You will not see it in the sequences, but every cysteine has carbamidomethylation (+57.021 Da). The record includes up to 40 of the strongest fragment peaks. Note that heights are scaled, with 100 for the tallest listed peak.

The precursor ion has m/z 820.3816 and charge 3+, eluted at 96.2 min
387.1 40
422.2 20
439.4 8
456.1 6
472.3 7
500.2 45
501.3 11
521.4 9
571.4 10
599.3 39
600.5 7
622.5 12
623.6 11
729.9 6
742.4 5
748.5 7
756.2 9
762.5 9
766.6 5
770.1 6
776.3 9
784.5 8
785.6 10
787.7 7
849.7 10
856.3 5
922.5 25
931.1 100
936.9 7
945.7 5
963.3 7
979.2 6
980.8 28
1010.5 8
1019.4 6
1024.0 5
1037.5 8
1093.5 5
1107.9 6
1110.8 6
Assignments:
- b3, 387.1
- y3, 422.2
- a4, 472.3
- b4, 500.2
- b4 13C, 501.3
- y4, 521.4
- b5, 599.3
- b5 13C, 600.5
- y5, 622.5
- b6, 762.5
- y15(2+), 849.7
- b7, 922.5
- y16(2+), 931.1
- y17(2+), 980.8
- b18-H2O(2+), 1010.5
- y18(2+), 1037.5
- y19(2+), 1110.8
Proposed peptide: [-17.0265]-QQFLVYCEIDGSGNGWTVFQK - 99%
PTMs: cyclisation to pyroglutamate on the N-terminus
Chemical formula: C112H159N27O34S
Calculated monoisotopic mass: 2458.1263 Da
Precursor error: -1.4 ppm
Explained intensity: 71%
Bonds covered: 9 of 20
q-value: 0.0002
Precursor neutral mass: 2458.123 Da

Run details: Sample from Ovis aries. Recorded for this sample: strain: Ile-de-France; material: granulosa cells from preovulatory follicles; fraction: gel band 1. Digestion was done with trypsin. Tandem mass spectra were obtained on LTQ Orbitrap Velos. Low-resolution MS/MS; allow 0.5 m/z on fragment masses.